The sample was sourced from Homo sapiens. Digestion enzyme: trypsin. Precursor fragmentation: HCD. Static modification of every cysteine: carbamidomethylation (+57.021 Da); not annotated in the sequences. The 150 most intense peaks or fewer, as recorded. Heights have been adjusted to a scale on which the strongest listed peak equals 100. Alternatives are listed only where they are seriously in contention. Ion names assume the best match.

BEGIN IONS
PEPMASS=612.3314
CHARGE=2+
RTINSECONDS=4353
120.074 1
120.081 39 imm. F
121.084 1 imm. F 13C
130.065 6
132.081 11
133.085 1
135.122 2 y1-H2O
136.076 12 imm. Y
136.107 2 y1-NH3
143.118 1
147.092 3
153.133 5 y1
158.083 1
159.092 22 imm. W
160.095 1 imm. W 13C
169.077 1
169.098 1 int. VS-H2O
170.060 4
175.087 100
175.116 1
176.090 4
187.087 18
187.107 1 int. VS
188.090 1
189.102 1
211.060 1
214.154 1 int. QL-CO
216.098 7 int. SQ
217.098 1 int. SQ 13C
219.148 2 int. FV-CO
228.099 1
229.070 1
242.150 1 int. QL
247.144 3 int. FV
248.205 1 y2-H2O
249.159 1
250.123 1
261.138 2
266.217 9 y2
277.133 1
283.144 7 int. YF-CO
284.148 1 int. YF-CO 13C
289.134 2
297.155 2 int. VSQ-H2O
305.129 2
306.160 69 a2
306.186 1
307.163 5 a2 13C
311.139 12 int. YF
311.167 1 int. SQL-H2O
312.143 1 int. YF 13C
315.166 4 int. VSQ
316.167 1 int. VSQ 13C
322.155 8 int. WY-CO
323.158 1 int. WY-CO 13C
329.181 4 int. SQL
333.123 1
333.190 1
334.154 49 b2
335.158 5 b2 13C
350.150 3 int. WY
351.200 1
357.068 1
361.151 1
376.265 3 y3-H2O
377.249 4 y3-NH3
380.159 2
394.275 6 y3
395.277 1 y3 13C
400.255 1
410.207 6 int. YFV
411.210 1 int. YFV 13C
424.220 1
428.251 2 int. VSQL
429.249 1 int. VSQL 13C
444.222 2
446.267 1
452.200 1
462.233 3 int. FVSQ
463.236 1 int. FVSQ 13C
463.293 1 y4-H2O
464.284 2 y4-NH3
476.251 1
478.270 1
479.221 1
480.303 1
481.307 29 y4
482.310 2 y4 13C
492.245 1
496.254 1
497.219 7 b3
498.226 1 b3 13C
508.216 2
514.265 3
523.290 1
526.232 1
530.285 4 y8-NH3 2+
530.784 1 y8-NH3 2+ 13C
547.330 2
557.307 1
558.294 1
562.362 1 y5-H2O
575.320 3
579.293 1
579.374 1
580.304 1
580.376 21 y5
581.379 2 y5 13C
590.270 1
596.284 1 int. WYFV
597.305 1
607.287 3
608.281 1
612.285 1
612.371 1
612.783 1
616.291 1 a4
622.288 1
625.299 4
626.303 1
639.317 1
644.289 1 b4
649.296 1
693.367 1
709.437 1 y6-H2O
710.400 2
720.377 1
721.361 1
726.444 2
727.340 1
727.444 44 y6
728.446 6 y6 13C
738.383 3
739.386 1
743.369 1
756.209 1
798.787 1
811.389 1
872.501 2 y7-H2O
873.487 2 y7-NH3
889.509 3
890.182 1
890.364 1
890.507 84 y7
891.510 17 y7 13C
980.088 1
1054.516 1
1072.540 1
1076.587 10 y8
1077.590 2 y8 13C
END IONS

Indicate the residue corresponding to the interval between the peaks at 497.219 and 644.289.
The spacing of 147.070 matches phenylalanine (F), whose residue mass is 147.068.

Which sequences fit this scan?
* FWYFVSQLK(+6) (almost certain, 99%)

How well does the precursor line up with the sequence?
Calculated m/z: 612.3314; error: 0.0 ppm.

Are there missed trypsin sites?
Zero.